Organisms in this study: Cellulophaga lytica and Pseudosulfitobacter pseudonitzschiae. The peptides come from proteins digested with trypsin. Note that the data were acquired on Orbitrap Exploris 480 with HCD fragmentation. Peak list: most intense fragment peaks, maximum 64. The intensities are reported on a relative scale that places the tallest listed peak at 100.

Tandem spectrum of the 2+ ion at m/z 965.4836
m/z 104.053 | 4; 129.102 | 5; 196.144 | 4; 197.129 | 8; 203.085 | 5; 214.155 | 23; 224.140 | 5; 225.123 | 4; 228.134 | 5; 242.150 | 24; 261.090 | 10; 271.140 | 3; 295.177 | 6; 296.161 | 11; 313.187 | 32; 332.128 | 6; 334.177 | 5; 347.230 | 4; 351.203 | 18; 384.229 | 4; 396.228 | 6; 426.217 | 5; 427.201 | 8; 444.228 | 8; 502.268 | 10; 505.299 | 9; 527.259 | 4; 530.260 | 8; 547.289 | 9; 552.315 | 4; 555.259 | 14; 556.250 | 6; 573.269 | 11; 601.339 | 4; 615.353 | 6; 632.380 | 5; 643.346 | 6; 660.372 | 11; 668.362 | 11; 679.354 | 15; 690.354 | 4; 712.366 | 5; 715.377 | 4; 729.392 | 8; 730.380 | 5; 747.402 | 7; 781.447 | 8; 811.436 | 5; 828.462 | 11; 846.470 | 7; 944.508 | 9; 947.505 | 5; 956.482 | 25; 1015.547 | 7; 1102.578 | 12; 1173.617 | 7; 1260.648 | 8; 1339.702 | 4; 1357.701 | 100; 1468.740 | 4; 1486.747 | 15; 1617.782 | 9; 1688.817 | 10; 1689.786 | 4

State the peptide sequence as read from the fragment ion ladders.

The precursor m/z of 965.4836 at charge 2+ translates to a neutral mass of 1928.953 Da.

y series | from C-terminus | start H2O + H+ (19.018):
y ion 347.230: +328.212 = a stretch that the mass alone does not identify
y ion 505.299: +158.069 = tentatively A + S, or G + T, order unknown
y ion 668.362: +163.063 = Y
y ion 781.447: +113.085 = L/I
y ion 944.508: +163.061 = Y
y ion 1015.547: +71.039 = A
y ion 1102.578: +87.031 = S
y ion 1173.617: +71.039 = A
y ion 1260.648: +87.031 = S
y ion 1357.701: +97.053 = P
y ion 1486.747: +129.046 = E
y ion 1617.782: +131.035 = M
y ion 1688.817: +71.035 = A
Final y -> MH+: 241.14 = tentatively L/I + Q, order unknown

b fragments, read from the N-terminus, starting with one proton (1.007):
b2 242.150: +241.143 = tentatively L/I + Q, order unknown
b3 313.187: +71.037 = A
b4 444.228: +131.041 = M
b5 573.269: +129.041 = E

From these steps alone: <241.143>AMEPSASAYLY<158.069><328.212>. Read L as L or I.

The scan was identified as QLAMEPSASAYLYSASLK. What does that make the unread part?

QL weighs 241.143, for the gap of 241.143.
SA weighs 158.069, for the gap of 158.069.
SLK weighs 328.211, for the gap of 328.212.
Whole peptide: calculated 1928.955 Da, measured 1928.953.

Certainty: 0.99
What each peak is: 104.05 -> imm M, 129.10 -> y_1-H2O, 203.09 -> internal AM, 214.16 -> a_2, 224.14 -> b_2-H2O, 225.12 -> b_2-NH3, 242.15 -> b_2, 261.09 -> internal ME, 295.18 -> b_3-H2O, 296.16 -> b_3-NH3, 313.19 -> b_3, 332.13 -> internal AME, 347.23 -> y_3, 426.22 -> b_4-H2O, 427.20 -> b_4-NH3, 444.23 -> b_4, 505.30 -> y_5, 555.26 -> b_5-H2O, 573.27 -> b_5, 668.36 -> y_6, 679.35 -> y_13^2, 781.45 -> y_7, 944.51 -> y_8, 956.48 -> parent-H2O^2, 1015.55 -> y_9, 1102.58 -> y_10, 1173.62 -> y_11, 1260.65 -> y_12, 1339.70 -> y_13-H2O, 1357.70 -> y_13, 1468.74 -> y_14-H2O, 1486.75 -> y_14, 1617.78 -> y_15, 1688.82 -> y_16